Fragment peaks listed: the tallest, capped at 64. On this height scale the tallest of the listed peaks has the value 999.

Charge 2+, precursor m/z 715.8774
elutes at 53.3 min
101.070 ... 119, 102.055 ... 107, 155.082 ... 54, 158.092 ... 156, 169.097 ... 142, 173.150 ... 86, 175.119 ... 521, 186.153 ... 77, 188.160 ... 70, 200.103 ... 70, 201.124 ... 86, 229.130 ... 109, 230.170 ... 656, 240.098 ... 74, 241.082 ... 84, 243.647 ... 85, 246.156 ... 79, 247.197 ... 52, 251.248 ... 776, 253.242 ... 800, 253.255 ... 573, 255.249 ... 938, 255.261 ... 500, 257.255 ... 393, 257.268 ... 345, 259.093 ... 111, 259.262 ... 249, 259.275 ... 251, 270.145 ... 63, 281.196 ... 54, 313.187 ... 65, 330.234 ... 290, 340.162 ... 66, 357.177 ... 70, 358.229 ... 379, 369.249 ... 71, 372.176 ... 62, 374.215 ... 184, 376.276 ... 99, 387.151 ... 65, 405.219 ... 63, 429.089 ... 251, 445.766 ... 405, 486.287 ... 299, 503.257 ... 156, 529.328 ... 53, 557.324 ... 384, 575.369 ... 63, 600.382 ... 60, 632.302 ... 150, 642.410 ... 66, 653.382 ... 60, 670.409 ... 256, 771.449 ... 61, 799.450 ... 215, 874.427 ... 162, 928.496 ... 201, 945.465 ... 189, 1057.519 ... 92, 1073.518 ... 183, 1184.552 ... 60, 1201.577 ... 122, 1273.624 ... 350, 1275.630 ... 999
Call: [+229.1629]-QQALEEEQAR - 99%
Mods: a TMT 6/10/11-plex tag on the N-terminus
Precursor mass error: +2.7 ppm
Matched intensity: 37%
Bond coverage: 9 of 9
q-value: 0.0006
Source protein: Si:ch211-200p22.4 (A0A3Q2CSR4)
Residues: 289-298
Organism: Cyprinodon variegatus
Interpreted peaks: immonium Q at 101.070 | immonium E at 102.055 | y_1-NH3 at 158.092 | y_1 at 175.119 | y_2-NH3 at 229.130 | cleaved tag at 230.170 | y_2 at 246.156 | internal QAL at 313.187 | a_1 at 330.234 | b_1 at 358.229 | internal LEE at 372.176 | y_3 at 374.215 | internal EEQ at 387.151 | b_2 at 486.287 | y_4 at 503.257 | a_3 at 529.328 | b_3 at 557.324 | y_5 at 632.302 | a_4 at 642.410 | b_4-NH3 at 653.382 | b_4 at 670.409 | b_5 at 799.450 | y_7 at 874.427 | b_6 at 928.496 | y_8 at 945.465 | y_9 at 1073.518

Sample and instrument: Sample source (organism): Cyprinodon variegatus. Liver proteins extracted in urea/thiourea/CHAPS by sonication, acetone precipitated, trypsin digested, TMT10-plex labelled, pooled, high-pH reversed-phase fractionated into 8 fractions; nanoLC (EASY-nLC) ESI-MS/MS on LTQ Orbitrap Elite. Conditions of this sample: run type: fraction series; material: liver; sex: male; TMT mix: 5 ethinyl estradiol 100 ng/L pools and 5 solvent control (DMSO) pools; time: 7 days exposure. Proteins were cut into peptides with trypsin. Acquired on LTQ Orbitrap Elite.